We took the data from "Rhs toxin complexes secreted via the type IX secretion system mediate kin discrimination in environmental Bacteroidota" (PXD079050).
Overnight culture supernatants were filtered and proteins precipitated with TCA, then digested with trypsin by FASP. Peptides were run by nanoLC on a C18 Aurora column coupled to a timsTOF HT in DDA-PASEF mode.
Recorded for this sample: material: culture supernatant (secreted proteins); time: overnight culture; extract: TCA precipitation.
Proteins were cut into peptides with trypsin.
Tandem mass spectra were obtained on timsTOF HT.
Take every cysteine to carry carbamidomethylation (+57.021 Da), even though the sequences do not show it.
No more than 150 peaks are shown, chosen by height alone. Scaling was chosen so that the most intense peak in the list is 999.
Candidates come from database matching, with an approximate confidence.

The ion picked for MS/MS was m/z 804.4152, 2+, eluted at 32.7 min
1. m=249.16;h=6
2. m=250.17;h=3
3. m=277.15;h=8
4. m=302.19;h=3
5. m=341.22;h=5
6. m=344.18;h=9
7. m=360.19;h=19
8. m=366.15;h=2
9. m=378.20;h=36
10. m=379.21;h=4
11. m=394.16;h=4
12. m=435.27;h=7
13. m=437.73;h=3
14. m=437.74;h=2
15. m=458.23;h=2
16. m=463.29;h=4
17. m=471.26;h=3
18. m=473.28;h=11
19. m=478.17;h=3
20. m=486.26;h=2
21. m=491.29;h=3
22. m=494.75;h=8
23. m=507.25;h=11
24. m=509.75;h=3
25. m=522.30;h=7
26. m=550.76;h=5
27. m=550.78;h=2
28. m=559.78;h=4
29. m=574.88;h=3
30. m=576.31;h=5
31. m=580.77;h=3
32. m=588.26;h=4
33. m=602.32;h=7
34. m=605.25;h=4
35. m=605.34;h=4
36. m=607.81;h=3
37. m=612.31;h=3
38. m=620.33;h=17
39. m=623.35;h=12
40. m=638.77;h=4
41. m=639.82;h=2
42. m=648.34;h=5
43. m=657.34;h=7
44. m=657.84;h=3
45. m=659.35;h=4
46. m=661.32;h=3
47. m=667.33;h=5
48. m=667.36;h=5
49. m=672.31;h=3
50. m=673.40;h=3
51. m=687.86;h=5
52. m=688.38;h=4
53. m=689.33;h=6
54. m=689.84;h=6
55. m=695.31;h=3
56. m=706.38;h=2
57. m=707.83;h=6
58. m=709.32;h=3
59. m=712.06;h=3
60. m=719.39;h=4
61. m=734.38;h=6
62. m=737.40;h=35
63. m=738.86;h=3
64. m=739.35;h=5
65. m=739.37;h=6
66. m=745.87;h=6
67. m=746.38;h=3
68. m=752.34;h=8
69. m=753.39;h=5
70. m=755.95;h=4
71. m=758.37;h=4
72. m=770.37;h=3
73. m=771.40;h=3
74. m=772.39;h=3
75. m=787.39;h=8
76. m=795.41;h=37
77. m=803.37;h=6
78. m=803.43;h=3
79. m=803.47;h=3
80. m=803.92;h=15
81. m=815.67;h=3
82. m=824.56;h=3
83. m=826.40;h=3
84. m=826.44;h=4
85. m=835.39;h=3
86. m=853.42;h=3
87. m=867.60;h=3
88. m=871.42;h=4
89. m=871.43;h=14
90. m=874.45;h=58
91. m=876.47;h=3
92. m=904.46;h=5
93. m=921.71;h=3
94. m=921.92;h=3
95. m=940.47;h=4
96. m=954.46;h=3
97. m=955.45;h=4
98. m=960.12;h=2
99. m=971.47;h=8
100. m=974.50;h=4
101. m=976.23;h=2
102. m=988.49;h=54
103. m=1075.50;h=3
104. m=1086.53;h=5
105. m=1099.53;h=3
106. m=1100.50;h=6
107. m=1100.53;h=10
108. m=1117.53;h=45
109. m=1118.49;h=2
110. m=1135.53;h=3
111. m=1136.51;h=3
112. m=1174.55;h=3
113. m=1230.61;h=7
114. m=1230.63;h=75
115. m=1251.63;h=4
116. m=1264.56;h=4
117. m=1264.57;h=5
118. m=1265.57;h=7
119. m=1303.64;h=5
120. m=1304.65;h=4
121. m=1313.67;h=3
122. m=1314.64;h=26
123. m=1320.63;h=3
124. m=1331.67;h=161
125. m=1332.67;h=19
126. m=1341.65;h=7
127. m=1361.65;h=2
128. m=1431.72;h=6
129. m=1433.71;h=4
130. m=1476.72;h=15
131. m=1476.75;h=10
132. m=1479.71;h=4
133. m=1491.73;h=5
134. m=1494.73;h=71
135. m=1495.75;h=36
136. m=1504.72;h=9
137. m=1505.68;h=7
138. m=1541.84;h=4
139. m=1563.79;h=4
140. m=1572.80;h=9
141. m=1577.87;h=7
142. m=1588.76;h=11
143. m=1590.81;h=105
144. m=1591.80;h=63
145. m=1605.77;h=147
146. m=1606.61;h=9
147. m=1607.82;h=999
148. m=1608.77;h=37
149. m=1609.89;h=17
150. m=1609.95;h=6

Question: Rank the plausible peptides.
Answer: IYTIENHNTSFIR [99%]

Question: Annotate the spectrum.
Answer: 249.16 is a2; 277.15 is b2; 344.18 is int. TIE; 360.19 is b3-H2O; 378.20 is b3; 435.27 is y3; 437.73 is y7^2+; 458.23 is int. TIEN; 463.29 is a4; 473.28 is b4-H2O; 491.29 is b4; 494.75 is y8^2+; 507.25 is int. YTIE; 522.30 is y4; 550.76 is y9-NH3^2+; 602.32 is b5-H2O; 605.34 is y5-H2O; 620.33 is b5; 623.35 is y5; 657.34 is y11-H2O^2+; 657.84 is y11-H2O^2+ iso1; 719.39 is y6-H2O; 734.38 is b6; 737.40 is y6; 738.86 is y12-H2O^2+; 739.35 is y12-NH3^2+; 795.41 is precursor-H2O^2+; 853.42 is b7-H2O; 871.43 is b7; 874.45 is y7; 971.47 is y8-NH3; 988.49 is y8; 1086.53 is b9; 1099.53 is y9-H2O; 1100.53 is y9-NH3; 1117.53 is y9; 1230.63 is y10; 1313.67 is y11-H2O; 1314.64 is y11-NH3; 1320.63 is b11; 1331.67 is y11; 1332.67 is y11 iso1; 1433.71 is b12; 1476.72 is y12-H2O; 1494.73 is y12; 1495.75 is y12 iso1; 1607.82 is precursor

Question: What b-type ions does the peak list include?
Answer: b2, b3, b4, b5, b6, b7, b9, b11 and b12.

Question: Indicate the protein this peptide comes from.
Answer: Sugar epimerase (D1632_06610, A0A3M7LBE6), residues 33 to 45.

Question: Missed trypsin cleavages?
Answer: No, none.

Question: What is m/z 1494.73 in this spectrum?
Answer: Peak at m/z 1494.73, assigned y12: the last 12 residues (YTIENHNTSFIR), charge 1+.